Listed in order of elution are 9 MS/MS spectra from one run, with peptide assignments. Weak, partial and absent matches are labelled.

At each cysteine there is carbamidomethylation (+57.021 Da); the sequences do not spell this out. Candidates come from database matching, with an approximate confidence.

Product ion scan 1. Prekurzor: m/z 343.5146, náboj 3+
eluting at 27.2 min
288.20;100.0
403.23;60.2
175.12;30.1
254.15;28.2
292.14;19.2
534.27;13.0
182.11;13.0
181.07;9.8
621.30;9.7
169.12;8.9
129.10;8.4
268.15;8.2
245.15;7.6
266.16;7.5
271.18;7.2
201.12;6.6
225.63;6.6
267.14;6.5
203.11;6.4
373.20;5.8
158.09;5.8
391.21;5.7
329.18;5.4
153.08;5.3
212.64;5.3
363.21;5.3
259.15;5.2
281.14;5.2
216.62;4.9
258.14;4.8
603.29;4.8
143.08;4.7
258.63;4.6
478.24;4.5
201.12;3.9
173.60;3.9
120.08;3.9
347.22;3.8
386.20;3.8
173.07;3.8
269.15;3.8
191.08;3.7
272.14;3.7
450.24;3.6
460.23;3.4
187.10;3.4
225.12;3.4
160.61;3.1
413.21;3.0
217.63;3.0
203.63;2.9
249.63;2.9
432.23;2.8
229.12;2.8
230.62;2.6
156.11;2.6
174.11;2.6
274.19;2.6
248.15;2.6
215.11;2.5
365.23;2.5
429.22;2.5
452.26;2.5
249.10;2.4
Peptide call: [Carbamyl]-HKVSMDLR
Assignment confidence: very high, 99%
Identified fragments: 153.08 [a1], 158.09 [y1-NH3], 175.12 [y1], 181.07 [b1], 201.12 [int. DL-CO], 229.12 [int. DL], 258.63 [y4-H2O^2], 271.18 [y2-NH3], 288.20 [y2], 292.14 [b2-NH3], 386.20 [y3-NH3], 391.21 [b3-NH3], 403.23 [y3], 478.24 [b4-NH3], 534.27 [y4], 603.29 [y5-H2O], 621.30 [y5]

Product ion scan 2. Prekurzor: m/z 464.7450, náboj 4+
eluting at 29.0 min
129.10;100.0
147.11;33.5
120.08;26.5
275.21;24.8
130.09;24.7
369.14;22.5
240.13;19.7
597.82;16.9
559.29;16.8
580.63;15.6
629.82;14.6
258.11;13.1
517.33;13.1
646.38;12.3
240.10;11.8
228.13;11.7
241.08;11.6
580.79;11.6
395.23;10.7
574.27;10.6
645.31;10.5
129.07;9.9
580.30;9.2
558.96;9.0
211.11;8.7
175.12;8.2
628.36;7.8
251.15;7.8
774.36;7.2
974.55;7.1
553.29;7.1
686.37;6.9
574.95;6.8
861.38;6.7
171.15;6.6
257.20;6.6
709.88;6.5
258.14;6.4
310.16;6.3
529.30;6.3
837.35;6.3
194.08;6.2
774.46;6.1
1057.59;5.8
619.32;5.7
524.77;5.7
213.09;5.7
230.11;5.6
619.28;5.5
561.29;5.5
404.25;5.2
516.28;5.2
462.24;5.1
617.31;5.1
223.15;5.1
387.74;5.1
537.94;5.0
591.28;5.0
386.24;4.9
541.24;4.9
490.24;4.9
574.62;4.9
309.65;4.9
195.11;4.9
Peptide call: VQEQLHM[Oxidation]AEKELEKK
Assignment confidence: very high, 99%
Identified fragments: 129.10 [y1-H2O], 130.09 [y1-NH3], 147.11 [y1], 211.11 [b2-NH3], 228.13 [b2], 257.20 [y2-H2O], 275.21 [y2], 386.24 [y3-H2O], 387.74 [y6^2], 404.25 [y3], 517.33 [y4], 529.30 [y9-CH4SO^2], 561.29 [y9^2], 597.82 [y10-CH4SO^2], 619.32 [precursor^3], 628.36 [y5-H2O], 629.82 [y10^2], 646.38 [y5], 686.37 [y11^2], 774.46 [y6], 974.55 [y8], 1057.59 [y9-CH4SO]

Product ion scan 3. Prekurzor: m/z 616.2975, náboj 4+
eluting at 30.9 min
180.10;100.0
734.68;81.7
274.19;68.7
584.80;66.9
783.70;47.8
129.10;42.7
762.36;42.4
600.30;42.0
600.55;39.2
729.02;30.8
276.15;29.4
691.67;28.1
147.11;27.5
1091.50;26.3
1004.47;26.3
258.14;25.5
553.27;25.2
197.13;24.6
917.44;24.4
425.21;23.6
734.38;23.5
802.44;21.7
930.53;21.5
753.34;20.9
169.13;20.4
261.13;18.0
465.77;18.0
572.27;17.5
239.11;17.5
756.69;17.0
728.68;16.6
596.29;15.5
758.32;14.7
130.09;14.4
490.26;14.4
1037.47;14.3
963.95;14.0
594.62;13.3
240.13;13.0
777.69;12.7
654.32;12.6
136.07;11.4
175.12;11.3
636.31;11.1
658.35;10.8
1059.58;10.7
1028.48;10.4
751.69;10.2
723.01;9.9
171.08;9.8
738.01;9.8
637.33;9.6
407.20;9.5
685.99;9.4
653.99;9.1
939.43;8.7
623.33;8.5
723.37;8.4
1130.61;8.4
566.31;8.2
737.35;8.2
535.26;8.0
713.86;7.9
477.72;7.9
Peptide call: LM[Oxidation]ENGRWDEANAEKQRLEEK
Assignment confidence: very high, 99%
Identified fragments: 129.10 [y1-H2O], 130.09 [y1-NH3], 147.11 [y1], 197.13 [b2-CH4SO], 258.14 [y2-H2O], 261.13 [b2], 276.15 [y2], 465.77 [y7^2], 600.30 [precursor-CH4SO^4], 600.55 [precursor-CH4SO^4 isotope], 658.35 [y11^2], 691.67 [y17^3], 713.86 [y12-H2O^2], 734.68 [y18^3], 783.70 [y19^3], 802.44 [y6], 930.53 [y7], 963.95 [b16-H2O^2], 1059.58 [y8], 1130.61 [y9]

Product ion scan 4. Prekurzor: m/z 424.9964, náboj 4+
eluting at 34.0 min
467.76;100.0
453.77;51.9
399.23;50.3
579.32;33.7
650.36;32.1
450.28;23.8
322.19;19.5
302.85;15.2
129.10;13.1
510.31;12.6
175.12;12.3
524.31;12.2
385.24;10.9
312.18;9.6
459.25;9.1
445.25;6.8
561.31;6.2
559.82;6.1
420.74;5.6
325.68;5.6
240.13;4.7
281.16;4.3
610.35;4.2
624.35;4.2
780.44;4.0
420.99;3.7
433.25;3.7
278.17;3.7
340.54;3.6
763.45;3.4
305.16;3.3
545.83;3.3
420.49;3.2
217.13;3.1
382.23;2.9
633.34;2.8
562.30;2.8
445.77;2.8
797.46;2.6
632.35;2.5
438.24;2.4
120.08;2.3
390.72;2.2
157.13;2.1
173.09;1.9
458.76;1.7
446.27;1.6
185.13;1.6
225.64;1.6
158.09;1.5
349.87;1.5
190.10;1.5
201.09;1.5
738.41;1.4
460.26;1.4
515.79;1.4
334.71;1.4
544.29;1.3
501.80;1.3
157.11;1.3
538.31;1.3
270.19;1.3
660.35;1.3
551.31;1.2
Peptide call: RLERLEHLAEKFR
Assignment confidence: very high, 99%
Identified fragments: 120.08 [Imm-F], 157.11 [y1-H2O], 157.13 [int. LA-CO], 158.09 [y1-NH3], 173.09 [int. AE-CO], 175.12 [y1], 185.13 [int. LA], 201.09 [int. AE], 217.13 [y3-NH3^2], 225.64 [y3^2], 270.19 [b2], 278.17 [b4^2], 281.16 [y4-H2O^2], 305.16 [y2-NH3], 312.18 [b7^3], 322.19 [y2], 325.68 [y5^2], 334.71 [b5^2], 349.87 [b8^3], 382.23 [y6^2], 390.72 [b6-NH3^2], 399.23 [b3], 420.49 [precursor-H2O^4], 420.74 [precursor-NH3^4], 420.99 [precursor-NH3^4 isotope], 433.25 [y3-NH3], 450.28 [y3], 458.76 [b7-H2O^2], 459.25 [b7-NH3^2], 467.76 [b7^2], 515.79 [b8-NH3^2], 524.31 [b8^2], 538.31 [b4-NH3], 551.31 [b9-NH3^2], 559.82 [b9^2], 561.31 [y4-H2O], 562.30 [y4-NH3], 579.32 [y4], 624.35 [b10^2], 632.35 [y5-H2O], 633.34 [y5-NH3], 650.36 [y5], 763.45 [y6], 780.44 [b6-NH3], 797.46 [b6]

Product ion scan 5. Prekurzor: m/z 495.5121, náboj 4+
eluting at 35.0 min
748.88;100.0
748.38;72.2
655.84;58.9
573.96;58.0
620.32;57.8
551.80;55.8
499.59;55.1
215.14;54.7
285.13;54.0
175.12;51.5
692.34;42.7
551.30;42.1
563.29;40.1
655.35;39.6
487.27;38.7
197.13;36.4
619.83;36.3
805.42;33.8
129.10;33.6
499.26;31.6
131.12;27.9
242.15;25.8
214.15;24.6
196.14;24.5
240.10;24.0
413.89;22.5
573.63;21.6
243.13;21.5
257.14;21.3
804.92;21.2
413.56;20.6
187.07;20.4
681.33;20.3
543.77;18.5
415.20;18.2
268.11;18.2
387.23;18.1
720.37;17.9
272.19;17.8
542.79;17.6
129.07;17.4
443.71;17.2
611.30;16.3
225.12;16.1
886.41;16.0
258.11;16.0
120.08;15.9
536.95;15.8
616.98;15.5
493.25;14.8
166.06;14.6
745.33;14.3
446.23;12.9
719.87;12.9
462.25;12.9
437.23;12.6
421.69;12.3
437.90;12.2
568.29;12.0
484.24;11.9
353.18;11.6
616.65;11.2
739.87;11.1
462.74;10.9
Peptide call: LQQ[Deamidated]LGEAHQAETEVLRR
Assignment confidence: low, 50%
Could also be: LQQLGEAHQAETEVLRR selected as M+1 - very low, 25%; LQ[Deamidated]QLGEAHQAETEVLRR - very low, 15%; LQQLGEAHQ[Deamidated]AETEVLRR - very low, 5%
Identified fragments for the leading candidate: 175.12 [y1], 214.15 [a2], 225.12 [b2-NH3], 240.10 [int. GEA-H2O], 242.15 [b2], 258.11 [int. GEA], 272.19 [y4^2], 353.18 [b3-H2O], 387.23 [y6^2], 413.56 [y10^3], 437.23 [y11^3], 487.27 [y8^2], 499.26 [y13^3], 499.59 [y13^3 isotope], 536.95 [y14^3], 542.79 [y9-NH3^2], 551.30 [y9^2], 619.83 [y10^2], 655.35 [y11^2], 655.84 [y11^2 isotope], 719.87 [y12^2], 739.87 [y13-NH3^2], 748.38 [y13^2], 748.88 [y13^2 isotope], 804.92 [y14^2], 805.42 [y14^2 isotope]

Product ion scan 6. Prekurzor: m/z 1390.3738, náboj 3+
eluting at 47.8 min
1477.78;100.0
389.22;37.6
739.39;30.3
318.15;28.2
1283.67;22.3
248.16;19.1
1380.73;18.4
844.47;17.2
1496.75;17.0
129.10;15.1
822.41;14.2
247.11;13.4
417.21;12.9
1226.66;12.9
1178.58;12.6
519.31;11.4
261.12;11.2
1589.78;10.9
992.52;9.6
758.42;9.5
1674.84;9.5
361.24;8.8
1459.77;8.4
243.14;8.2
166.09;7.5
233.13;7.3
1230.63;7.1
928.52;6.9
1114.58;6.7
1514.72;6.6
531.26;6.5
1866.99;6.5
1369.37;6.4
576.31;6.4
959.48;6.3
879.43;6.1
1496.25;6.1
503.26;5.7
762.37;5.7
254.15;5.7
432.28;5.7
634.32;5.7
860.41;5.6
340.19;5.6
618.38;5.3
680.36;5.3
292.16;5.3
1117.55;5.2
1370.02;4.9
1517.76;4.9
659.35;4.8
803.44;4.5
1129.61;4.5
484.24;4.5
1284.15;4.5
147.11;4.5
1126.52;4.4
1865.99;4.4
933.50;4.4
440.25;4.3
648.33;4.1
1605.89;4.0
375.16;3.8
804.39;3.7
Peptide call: VM[Oxidation]AVNKYGIGEPLESGPVTACNPYKPPGPPSTPEVSAITK
Assignment confidence: very high, 99%
Identified fragments: 129.10 [y1-H2O], 147.11 [y1], 233.13 [int. PY-CO], 243.14 [int. NK], 247.11 [b2], 248.16 [y2], 254.15 [b3-CH4SO], 261.12 [int. PY], 292.16 [int. KY], 318.15 [b3], 340.19 [int. EPL], 361.24 [y3], 375.16 [int. NPY], 389.22 [a4], 417.21 [b4], 432.28 [y4], 484.24 [int. PLESG], 503.26 [a5], 519.31 [y5], 531.26 [b5], 618.38 [y6], 659.35 [b6], 739.39 [y15^2], 758.42 [b7-CH4SO], 803.44 [y16^2], 822.41 [b7], 844.47 [y8], 879.43 [b8], 928.52 [b9-CH4SO], 933.50 [y18^2], 992.52 [b9], 1114.58 [b11-CH4SO], 1129.61 [y11], 1178.58 [b11], 1226.66 [y12], 1283.67 [y13], 1380.73 [y14], 1459.77 [y15-H2O], 1477.78 [y15], 1496.25 [y29^2], 1496.75 [y29^2 isotope], 1517.76 [b14], 1865.99 [y18], 1866.99 [y18 isotope]

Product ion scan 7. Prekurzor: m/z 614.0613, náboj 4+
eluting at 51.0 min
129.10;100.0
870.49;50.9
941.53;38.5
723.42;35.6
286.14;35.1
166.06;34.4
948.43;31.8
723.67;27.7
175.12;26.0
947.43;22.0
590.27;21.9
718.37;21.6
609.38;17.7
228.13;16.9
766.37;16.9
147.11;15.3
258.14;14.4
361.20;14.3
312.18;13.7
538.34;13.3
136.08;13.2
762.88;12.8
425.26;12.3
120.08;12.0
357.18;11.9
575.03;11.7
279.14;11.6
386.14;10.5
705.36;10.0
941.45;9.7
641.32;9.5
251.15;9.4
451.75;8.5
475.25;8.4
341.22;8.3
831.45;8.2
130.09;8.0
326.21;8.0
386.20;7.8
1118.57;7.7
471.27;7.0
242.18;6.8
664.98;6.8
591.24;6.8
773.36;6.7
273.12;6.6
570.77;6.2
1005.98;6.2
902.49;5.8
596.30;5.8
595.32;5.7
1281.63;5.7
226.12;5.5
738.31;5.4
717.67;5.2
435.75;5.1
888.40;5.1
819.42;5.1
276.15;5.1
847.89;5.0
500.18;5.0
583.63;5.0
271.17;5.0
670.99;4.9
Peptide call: [Carbamyl]-LKGTEDELDKYSEALKDAQEK
Assignment confidence: very high, 99%
Identified fragments: 129.10 [a1], 130.09 [y1-NH3], 136.08 [Imm-Y], 147.11 [y1], 258.14 [y2-H2O], 276.15 [y2], 386.20 [y3-H2O], 451.75 [y8^2], 475.25 [y4], 575.03 [y20^4], 590.27 [y5], 641.32 [y11^2], 670.99 [y17^3], 705.36 [y12^2], 718.37 [y6], 723.67 [y19^3], 762.88 [y13^2], 766.37 [y20^3], 819.42 [y14^2], 831.45 [y7], 902.49 [y8], 941.45 [y16^2], 1005.98 [y17^2], 1118.57 [y10], 1281.63 [y11]

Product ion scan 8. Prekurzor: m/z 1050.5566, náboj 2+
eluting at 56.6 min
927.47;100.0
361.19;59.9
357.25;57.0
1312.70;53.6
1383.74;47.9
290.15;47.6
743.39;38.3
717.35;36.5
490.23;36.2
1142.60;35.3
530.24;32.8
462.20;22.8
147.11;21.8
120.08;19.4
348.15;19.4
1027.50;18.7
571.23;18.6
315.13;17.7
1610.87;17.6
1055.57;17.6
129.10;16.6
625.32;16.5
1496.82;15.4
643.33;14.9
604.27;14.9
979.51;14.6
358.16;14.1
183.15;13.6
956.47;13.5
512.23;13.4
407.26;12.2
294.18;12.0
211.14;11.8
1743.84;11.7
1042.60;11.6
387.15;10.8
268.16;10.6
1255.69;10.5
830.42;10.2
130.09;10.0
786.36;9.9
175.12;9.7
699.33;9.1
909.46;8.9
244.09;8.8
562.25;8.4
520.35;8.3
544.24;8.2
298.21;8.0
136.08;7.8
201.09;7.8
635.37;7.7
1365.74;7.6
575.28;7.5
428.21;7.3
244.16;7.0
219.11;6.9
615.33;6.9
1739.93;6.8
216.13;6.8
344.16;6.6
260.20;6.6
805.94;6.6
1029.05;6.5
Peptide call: [Carbamyl]-VFAENLAGLSKPSPSSDPIK
Assignment confidence: very high, 99%
Identified fragments: 120.08 [Imm-F], 129.10 [y1-H2O], 130.09 [y1-NH3], 147.11 [y1], 183.15 [int. PI-CO], 201.09 [int. AE], 211.14 [int. PI], 216.13 [int. SK], 219.11 [int. FA], 244.09 [int. EN], 260.20 [y2], 290.15 [b2], 315.13 [int. AEN], 348.15 [int. FAE], 357.25 [y3], 361.19 [b3], 387.15 [int. PSSD], 428.21 [int. AENL], 462.20 [int. FAEN], 490.23 [b4], 571.23 [int. PSPSSD], 604.27 [b5], 717.35 [b6], 743.39 [y7], 805.94 [y16^2], 830.42 [y8], 909.46 [y9-H2O], 927.47 [y9], 979.51 [y19^2], 1055.57 [y10], 1142.60 [y11], 1255.69 [y12], 1312.70 [y13], 1365.74 [y14-H2O], 1383.74 [y14], 1496.82 [y15], 1610.87 [y16], 1743.84 [b17]

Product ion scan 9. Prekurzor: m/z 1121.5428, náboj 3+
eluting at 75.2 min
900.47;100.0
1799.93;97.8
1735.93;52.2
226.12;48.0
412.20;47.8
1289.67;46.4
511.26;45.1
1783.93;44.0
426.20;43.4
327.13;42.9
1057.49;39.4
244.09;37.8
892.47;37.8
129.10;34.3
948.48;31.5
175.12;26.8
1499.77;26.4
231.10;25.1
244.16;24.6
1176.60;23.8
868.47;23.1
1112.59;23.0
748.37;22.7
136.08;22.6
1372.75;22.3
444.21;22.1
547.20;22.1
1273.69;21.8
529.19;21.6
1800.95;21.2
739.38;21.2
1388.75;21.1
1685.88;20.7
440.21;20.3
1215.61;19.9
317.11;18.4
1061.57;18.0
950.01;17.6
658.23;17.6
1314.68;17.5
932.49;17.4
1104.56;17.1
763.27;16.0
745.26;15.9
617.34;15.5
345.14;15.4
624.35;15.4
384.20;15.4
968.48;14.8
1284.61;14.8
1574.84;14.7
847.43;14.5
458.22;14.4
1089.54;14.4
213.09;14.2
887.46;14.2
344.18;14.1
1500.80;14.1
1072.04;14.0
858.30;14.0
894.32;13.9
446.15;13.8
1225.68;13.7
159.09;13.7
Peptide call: DSGGETESMLLNETVPQWVIDITVDKNM[Oxidation]PK
Assignment confidence: very high, 99%
Identified fragments: 129.10 [y1-H2O], 159.09 [Imm-W], 244.09 [int. GGE], 244.16 [y2], 317.11 [b4], 327.13 [int. NET-H2O], 345.14 [int. NET], 412.20 [int. PQW], 444.21 [int. NETV], 446.15 [b5], 458.22 [int. LNET], 511.26 [int. VPQW], 529.19 [b6-H2O], 547.20 [b6], 624.35 [int. PQWVI], 658.23 [b7-H2O], 739.38 [int. PQWVID], 745.26 [b8-H2O], 748.37 [y6], 763.27 [b8], 847.43 [y7], 868.47 [y15-CH4SO^2], 894.32 [b9], 900.47 [y15^2], 948.48 [y8], 950.01 [y16^2], 1061.57 [y9], 1112.59 [y10-CH4SO], 1176.60 [y10], 1225.68 [y11-CH4SO], 1289.67 [y11], 1388.75 [y12], 1574.84 [y13], 1685.88 [y14-NH3], 1735.93 [y15-CH4SO], 1799.93 [y15]

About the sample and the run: Sample: Homo sapiens. Digest: trypsin. The fragmentation method was HCD.